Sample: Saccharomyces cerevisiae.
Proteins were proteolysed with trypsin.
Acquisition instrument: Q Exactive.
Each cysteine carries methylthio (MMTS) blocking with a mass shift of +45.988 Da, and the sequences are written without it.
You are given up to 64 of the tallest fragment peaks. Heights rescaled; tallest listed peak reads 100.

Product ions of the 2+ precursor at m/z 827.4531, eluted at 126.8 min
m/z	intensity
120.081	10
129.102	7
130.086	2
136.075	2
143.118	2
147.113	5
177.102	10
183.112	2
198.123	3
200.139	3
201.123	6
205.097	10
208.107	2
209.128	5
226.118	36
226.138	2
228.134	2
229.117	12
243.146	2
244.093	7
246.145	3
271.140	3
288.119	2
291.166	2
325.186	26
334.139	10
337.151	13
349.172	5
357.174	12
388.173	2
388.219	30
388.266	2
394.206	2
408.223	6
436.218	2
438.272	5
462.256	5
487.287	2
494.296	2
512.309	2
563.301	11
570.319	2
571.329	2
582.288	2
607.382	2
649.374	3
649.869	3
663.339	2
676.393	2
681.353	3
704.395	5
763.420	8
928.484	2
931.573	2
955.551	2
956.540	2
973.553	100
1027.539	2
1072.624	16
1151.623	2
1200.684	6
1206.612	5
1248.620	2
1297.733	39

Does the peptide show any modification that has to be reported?
No modification to report.

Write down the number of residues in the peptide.
Peptide length = 15 residues.

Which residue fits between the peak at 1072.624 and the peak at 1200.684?
Gap of 128.060 observed, consistent with residue mass 128.059 for glutamine (Q).

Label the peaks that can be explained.
147.113,y1 +K
349.172,y3 +SD
462.256,y4 +L
563.301,y5 +T
676.393,y6 +L
763.420,y7 +S
973.553,y9 +PL
487.287,y9 2+
1072.624,y10 +V
1200.684,y11 +Q
1297.733,y12 +P
649.374,y12 2+
229.117,b2 +LD
357.174,b3 +Q
582.288,b5 +PQ
681.353,b6 +V
129.102,y1-H2O
130.086,y1-NH3
955.551,y9-H2O
956.540,y9-NH3
704.395,y13-H2O 2+
436.218,b4-H2O
663.339,b6-H2O
201.123,a2
198.123,internal QP-CO
200.139,internal QV-CO
226.118,internal QP
228.134,internal QV
244.093,internal DQ
325.186,internal PQV
438.272,internal QVPL
512.309,internal PLSLT

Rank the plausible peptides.
#1 LDQPQVPLSLTLSDK | 99%

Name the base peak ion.
The annotation at m/z 973.553 is y9, which stands for the last 9 residues (PLSLTLSDK), charge 1+.

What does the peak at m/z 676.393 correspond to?
The annotation at m/z 676.393 is y6, which stands for the last 6 residues (LTLSDK), charge 1+.